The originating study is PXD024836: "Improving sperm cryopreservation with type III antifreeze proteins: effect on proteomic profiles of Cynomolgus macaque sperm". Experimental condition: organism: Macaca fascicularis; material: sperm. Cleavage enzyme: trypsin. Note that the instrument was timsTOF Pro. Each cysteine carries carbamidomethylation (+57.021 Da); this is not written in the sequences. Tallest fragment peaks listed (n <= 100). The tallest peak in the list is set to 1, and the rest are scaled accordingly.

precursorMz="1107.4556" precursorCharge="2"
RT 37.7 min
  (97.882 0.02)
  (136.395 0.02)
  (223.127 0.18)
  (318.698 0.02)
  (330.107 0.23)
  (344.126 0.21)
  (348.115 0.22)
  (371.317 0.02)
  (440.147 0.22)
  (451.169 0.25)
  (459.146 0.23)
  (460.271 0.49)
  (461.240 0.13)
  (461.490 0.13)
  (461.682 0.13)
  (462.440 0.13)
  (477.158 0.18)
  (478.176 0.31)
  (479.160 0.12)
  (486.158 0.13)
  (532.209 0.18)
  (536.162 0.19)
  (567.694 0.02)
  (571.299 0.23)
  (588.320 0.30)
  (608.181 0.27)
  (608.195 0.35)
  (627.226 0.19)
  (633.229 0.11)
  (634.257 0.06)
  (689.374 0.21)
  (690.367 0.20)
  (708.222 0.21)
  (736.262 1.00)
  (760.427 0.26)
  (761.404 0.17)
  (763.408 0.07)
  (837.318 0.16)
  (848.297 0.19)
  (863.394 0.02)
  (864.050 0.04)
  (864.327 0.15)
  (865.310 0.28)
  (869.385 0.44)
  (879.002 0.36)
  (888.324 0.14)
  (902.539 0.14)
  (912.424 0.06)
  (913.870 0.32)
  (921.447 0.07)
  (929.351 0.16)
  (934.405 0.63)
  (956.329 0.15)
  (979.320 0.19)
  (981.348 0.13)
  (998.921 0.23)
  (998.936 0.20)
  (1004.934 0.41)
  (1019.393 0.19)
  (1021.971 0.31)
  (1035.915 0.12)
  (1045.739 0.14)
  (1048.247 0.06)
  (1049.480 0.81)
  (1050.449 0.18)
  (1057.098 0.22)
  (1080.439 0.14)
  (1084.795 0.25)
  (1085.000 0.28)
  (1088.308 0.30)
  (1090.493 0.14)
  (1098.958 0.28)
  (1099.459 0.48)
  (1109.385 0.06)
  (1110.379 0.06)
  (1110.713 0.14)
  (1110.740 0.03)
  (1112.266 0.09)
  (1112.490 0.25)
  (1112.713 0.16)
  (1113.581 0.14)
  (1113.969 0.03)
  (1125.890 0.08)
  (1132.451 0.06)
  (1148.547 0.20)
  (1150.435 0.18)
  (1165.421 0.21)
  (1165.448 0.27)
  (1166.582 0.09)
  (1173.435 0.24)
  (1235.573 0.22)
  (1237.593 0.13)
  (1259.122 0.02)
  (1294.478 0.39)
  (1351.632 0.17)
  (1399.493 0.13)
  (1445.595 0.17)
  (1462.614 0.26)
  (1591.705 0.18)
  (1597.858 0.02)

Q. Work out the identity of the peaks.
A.
y4: 460.271
y5: 588.320
y6: 689.374
y7: 760.427
y9: 1049.480
y10: 1148.547
y11: 1235.573
y15²⁺: 869.385
b3: 348.115
b4: 477.158
b5: 608.195
b6: 736.262
b7: 864.327
b8: 979.320
b10: 1165.448
b11: 1294.478
y5-NH3: 571.299
b3-H2O: 330.107
b4-H2O: 459.146
precursor-NH3²⁺: 1098.958
precursor-NH3²⁺ isotope: 1099.459

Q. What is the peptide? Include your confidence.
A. MSEEMQQDSVECATQALEK - 0.99

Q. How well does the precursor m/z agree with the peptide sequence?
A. Compared with the calculated m/z (1107.4716), the error amounts to -14.4 ppm.

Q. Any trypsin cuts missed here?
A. No site was missed.

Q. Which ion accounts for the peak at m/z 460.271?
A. Ion: y4. m/z: 460.271. Corresponds to the last 4 residues (ALEK), charge 1+.